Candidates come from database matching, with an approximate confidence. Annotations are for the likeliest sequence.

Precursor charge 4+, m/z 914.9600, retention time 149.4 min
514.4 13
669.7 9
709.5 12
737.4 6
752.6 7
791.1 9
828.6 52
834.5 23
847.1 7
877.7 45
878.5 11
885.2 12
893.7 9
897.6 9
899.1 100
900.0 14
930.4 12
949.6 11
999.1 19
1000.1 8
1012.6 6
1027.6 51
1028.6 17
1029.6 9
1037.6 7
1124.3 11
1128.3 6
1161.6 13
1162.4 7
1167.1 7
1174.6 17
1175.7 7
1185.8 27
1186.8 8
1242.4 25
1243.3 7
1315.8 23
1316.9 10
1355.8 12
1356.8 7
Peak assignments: y9 1027.6, y9++ 514.4, y10 +F 1174.6, b13++ 834.5, b14++ +T 885.2, b15++ +E 949.6, b16++ +V 999.1, b18++ +EE 1128.3, b19++ +D 1185.8, b20++ +L 1242.4, b21++ +F 1315.8, y8 or b7-NH3 930.4, y9 M+1 1028.6, y10 M+1 1175.7
Interpretation: (+229.16)-QSTC(+57.02)SPGDHIIEITEVEEDLFPAETVELLR [0.90]
Formula: C156[13C]4H255N38[15N]O56S | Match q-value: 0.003 | Observed mass: 3655.811 Da

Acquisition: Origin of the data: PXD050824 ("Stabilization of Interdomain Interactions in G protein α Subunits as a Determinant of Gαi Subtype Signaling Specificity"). The biological source of the sample is Homo sapiens. Proteolysis was carried out with trypsin. How were the spectra acquired? On Orbitrap Fusion, using CID. The fragment scans are low resolution (about ±0.5 m/z).